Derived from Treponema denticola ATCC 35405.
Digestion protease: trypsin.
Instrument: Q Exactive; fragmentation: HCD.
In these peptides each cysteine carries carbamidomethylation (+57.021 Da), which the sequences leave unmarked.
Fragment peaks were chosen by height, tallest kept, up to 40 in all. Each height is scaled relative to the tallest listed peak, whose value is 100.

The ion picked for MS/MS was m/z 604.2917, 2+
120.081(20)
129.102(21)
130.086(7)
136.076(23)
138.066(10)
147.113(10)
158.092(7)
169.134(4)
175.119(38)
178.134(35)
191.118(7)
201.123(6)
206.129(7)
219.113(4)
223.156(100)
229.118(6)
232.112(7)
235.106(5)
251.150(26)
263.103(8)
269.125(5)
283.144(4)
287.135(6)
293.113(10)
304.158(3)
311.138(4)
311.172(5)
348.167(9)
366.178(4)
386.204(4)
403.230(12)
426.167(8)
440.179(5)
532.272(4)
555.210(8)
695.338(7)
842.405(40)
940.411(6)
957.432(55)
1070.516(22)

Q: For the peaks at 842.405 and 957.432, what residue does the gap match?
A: The difference is 115.027, which corresponds to aspartate (D), residue mass 115.027.

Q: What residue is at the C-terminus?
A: R (arginine).

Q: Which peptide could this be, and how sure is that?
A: HIDFYEVER
P(correct): 99%
Next best: nothing close

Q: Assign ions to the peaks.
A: 175.119 (y1), 304.158 (y2), 403.230 (y3), 532.272 (y4), 695.338 (y5), 842.405 (y6), 957.432 (y7), 1070.516 (y8), 251.150 (b2), 366.178 (b3), 158.092 (y1-NH3), 287.135 (y2-NH3), 386.204 (y3-NH3), 940.411 (y7-NH3), 223.156 (a2), 201.123 (int. ID-CO), 229.118 (int. ID), 235.106 (int. DF-CO), 263.103 (int. DF), 283.144 (int. FY-CO), 293.113 (int. YE), 311.138 (int. FY), 426.167 (int. DFY), 440.179 (int. FYE), 555.210 (int. DFYE), 120.081 (F immonium), 136.076 (Y immonium)

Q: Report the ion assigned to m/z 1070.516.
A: m/z 1070.516 corresponds to y8, i.e. the last 8 residues (IDFYEVER), charge 1+.

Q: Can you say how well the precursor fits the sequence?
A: Against the calculated m/z of 604.2907, the error is +1.6 ppm.